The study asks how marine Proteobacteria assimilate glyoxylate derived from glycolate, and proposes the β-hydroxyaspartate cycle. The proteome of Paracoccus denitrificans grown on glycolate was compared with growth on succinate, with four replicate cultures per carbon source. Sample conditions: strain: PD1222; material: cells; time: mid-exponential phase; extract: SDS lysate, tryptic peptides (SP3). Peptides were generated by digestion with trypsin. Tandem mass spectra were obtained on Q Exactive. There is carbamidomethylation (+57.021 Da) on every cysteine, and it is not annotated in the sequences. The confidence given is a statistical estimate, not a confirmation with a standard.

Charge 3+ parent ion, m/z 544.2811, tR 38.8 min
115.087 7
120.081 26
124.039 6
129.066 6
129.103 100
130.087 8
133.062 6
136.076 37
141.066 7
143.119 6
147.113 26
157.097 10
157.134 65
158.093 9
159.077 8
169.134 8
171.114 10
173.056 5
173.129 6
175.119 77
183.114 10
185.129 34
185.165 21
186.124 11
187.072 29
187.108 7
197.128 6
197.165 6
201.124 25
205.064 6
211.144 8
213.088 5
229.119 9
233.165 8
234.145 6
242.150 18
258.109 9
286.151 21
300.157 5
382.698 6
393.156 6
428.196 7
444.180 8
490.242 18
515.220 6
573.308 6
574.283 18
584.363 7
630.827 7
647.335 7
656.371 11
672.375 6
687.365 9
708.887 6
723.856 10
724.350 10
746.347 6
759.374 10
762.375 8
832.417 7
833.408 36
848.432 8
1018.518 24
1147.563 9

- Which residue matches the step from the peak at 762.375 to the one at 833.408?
  Taking the difference yields 71.033, in agreement with alanine (A), residue mass 71.037.

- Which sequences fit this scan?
  LAADLEGKADEETIR
Probability: 99%
Other candidates: n/a

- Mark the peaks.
  175.119: y1; 157.134: a2; 833.408: y7; 185.129: b2; 1018.518: y9; 574.283: y10^2; 186.124: y3-18^2; 723.856: y13^2; 759.374: y14^2; 258.109: int AAD; 158.093: y1-17; 1147.563: y10; 762.375: y6; 647.335: y5; 630.827: y11^2; 300.157: int ADL